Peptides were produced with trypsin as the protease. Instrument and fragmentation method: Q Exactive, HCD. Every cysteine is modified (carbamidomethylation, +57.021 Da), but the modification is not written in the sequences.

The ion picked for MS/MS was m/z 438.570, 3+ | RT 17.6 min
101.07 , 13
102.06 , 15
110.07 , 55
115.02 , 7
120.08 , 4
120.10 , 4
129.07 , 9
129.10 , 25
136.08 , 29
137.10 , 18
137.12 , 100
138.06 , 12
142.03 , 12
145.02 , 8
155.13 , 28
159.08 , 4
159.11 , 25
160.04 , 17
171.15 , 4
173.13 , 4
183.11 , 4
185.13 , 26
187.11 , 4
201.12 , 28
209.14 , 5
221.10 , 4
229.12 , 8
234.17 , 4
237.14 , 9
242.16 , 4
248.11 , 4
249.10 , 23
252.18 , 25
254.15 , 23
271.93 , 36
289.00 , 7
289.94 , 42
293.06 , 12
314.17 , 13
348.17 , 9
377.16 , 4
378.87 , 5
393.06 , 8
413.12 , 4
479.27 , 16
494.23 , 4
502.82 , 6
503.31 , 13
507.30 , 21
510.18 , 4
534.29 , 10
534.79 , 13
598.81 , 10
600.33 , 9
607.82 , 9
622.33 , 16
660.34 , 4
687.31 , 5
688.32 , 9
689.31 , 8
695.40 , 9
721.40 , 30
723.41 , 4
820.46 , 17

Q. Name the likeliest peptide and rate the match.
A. VEQHVVDGK[Label:13C(6)15N(2)]ER[Label:13C(6)15N(4)]
Confidence: 99%
Other candidates: none found

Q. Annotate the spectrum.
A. {"101.07": "imm. Q", "102.06": "imm. E", "110.07": "imm. H", "185.13": "y_1+", "201.12": "a_2+", "229.12": "b_2+", "254.15": "y_4++", "314.17": "y_2+", "479.27": "y_8++", "494.23": "b_4+", "507.30": "y_4+", "534.29": "y_9-H2O++", "534.79": "y_9-NH3++", "598.81": "y_10-H2O++", "607.82": "y_10++", "622.33": "y_5+", "721.40": "y_6+", "820.46": "y_7+"}

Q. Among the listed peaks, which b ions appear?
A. b2 and b4.